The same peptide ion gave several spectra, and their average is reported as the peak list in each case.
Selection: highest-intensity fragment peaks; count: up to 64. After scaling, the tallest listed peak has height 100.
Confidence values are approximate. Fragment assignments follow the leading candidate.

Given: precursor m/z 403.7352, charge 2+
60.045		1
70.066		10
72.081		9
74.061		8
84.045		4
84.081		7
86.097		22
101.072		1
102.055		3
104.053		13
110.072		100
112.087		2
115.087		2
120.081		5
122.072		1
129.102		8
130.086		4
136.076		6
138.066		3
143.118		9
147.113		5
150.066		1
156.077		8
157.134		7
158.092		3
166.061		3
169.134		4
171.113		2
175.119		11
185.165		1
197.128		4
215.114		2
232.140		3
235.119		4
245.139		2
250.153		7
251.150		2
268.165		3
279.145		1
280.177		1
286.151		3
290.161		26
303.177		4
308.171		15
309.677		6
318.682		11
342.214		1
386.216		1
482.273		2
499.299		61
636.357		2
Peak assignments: immonium P 70.066, immonium V 72.081, immonium L/I 86.097, immonium H 110.072, immonium R-NH3 112.087, a2 143.118, y1-NH3 158.092, internal PV-CO 169.134, b2 171.113, y1 175.119, internal PV 197.128, y2-NH3 215.114, y2 232.140, internal HP 235.119, y5++ 250.153, internal IH 251.150, internal PVA 268.165, a3 280.177, y3-NH3 286.151, b3-H2O 290.161, y3 303.177, b3 308.171, y6++ 318.682, y5-NH3 482.273, y5 499.299, y6 636.357
Proposed sequence: GIHPVAGR - very high
PTMs: none | Chemical formula: C35H59N13O9 | Calculated monoisotopic mass: 805.4559 Da | Intensity explained: 76% | Backbone bonds with an ion: 5 of 7 | Residues whose order the peaks leave open: G1-I2, P4-V5

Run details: The sample comes from Escherichia coli. Fragmentation was carried out by HCD.